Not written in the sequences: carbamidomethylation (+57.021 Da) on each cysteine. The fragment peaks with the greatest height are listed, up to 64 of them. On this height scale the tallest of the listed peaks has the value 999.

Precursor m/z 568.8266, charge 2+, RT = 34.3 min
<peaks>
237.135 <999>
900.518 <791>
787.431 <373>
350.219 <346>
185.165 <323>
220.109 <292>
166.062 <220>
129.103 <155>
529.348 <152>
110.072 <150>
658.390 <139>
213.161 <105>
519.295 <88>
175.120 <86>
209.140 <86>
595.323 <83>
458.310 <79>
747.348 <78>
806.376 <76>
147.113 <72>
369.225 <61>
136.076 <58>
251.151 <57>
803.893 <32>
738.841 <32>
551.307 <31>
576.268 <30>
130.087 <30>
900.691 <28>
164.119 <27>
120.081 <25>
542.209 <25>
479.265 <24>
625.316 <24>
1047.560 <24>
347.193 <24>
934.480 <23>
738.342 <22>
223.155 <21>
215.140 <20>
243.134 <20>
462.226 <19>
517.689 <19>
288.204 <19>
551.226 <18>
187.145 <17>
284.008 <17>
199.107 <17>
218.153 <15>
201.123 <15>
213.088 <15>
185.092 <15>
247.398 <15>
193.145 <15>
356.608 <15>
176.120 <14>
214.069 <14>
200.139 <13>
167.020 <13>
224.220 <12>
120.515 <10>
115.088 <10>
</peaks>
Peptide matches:
1. VHLEEAGILR [secure, 99%]
Chemical formula: C50H85N15O15 | Calculated mass: 1135.6350 Da | Matched intensity: 61% | Observed mass: 1135.639 Da
Marked peaks: 110.072 = immonium H; 175.120 = y1; 209.140 = a2; 215.140 = int(LE-28); 223.155 = int(HL-28); 237.135 = b2; 243.134 = int(LE); 251.151 = int(HL); 288.204 = y2; 350.219 = b3; 458.310 = y4; 479.265 = b4; 519.295 = y9^2+; 529.348 = y5; 658.390 = y6; 787.431 = y7; 900.518 = y8

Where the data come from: The sample comes from Homo sapiens. Fragmented using HCD.